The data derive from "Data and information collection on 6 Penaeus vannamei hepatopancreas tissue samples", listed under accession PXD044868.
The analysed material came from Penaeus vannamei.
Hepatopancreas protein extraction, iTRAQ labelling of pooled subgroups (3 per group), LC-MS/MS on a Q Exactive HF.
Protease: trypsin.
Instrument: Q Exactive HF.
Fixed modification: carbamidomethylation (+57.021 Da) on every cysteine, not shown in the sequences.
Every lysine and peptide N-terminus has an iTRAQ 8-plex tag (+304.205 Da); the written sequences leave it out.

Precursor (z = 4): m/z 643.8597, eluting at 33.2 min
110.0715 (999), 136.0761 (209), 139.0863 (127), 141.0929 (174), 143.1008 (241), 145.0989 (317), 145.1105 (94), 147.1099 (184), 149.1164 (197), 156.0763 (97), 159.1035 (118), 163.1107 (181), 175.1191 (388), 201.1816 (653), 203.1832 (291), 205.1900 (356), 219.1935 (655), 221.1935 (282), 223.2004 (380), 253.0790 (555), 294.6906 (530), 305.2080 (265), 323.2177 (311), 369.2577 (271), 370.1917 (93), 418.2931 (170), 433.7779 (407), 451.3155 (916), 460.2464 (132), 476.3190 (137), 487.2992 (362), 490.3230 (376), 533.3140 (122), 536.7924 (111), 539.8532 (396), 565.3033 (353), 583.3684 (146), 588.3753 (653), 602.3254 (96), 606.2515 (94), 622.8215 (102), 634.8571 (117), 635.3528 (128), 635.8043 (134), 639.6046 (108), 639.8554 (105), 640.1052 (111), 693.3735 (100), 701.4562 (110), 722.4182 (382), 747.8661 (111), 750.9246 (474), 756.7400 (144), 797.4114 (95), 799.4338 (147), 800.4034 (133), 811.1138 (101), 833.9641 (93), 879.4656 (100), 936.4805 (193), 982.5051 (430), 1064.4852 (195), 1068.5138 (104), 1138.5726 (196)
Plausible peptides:
- KELVSYDGPCNLHK | firm, 99%
Mods: only the fixed ones | Molecular formula: C93[13C]21H186N29[15N]3O32S | Calculated monoisotopic mass: 2571.4247 Da | Intensity explained: 45% | Backbone bonds with an ion: 12 of 13 | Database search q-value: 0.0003 | Measured neutral mass: 2571.410 Da
Assignments: H immonium 110.0715, Y immonium 136.0761, y2²⁺ 294.6906, whole tag 305.2080, b1²⁺ 369.2577, b2²⁺ 433.7779, y1 451.3155, b3²⁺ 490.3230, y6²⁺ 536.7924, b4²⁺ 539.8532, y7²⁺ 565.3033, b5²⁺ 583.3684, y2 588.3753, y8²⁺ 622.8215, precursor-NH3⁴⁺ 639.6046, precursor-NH3⁴⁺ M+1 639.8554, precursor-NH3⁴⁺ M+2 640.1052, y3 701.4562, b7²⁺ 722.4182, y10²⁺ 747.8661, b8²⁺ 750.9246, b10²⁺ 879.4656, b11²⁺ 936.4805